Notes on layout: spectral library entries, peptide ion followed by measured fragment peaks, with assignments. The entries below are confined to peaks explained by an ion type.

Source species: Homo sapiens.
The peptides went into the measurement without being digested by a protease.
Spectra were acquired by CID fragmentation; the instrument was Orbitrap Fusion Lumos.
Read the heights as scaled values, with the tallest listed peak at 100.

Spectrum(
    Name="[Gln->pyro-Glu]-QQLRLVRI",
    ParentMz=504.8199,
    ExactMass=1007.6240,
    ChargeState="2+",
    mz=np.array([271.176, 288.203, 387.271, 439.272, 500.355, 509.283, 605.340, 622.367, 639.431, 721.436]),
    height=np.array([24, 22, 51, 74, 23, 28, 22, 38, 26, 100]),
    annotation=["y2-NH3", "y2", "y3", "b7^2", "y4", "b4", "b5-NH3", "b5", "y5-NH3", "b6"]
)
Est. probability: 99%